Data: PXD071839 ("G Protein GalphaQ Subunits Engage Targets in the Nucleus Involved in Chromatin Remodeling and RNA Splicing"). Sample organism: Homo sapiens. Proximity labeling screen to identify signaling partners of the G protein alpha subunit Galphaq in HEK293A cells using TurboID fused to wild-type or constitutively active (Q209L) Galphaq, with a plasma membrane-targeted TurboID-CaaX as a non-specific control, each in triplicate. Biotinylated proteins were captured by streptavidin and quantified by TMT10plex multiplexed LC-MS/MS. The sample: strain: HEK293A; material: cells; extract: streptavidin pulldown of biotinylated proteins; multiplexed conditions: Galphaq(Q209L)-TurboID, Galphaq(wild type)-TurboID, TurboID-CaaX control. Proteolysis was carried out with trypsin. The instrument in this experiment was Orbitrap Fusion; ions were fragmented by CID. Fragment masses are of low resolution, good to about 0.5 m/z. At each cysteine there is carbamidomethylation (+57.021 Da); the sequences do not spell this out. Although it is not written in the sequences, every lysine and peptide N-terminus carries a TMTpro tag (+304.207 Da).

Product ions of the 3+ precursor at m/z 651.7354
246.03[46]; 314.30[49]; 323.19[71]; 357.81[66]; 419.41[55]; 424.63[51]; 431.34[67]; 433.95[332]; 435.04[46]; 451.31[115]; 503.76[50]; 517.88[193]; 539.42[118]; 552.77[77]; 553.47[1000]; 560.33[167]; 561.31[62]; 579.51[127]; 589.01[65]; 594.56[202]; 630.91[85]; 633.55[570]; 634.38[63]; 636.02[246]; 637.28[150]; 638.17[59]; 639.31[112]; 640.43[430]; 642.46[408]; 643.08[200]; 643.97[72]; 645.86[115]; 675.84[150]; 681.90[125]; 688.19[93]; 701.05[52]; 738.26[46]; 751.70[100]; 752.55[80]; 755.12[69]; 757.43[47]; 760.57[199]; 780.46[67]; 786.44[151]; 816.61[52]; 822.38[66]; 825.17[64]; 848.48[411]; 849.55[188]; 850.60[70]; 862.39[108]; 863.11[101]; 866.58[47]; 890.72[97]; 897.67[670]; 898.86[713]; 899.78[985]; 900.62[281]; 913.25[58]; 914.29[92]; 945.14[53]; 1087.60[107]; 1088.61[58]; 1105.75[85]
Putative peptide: EKPAAPTAQK - 99%
PTMs: only the fixed ones; Theoretical neutral mass: 1952.1876 Da; Mass error: -1.7 ppm; Intensity explained: 26%; Protein: Protein phosphatase 1 regulatory subunit 15B (PPP1R15B, Q5SWA1); Location: 113-122; Precursor neutral mass: 1952.184 Da
Matched peaks:
ion	m/z
b2^2+	433.95
y1	451.31
b4^2+	517.88
b5^2+	553.47
y2	579.51
precursor-H2O^3+	645.86
b8^2+	688.19
y9^2+	760.57
y5	848.48
b2	866.58
y8	1087.60
y8 iso1	1088.61
b5	1105.75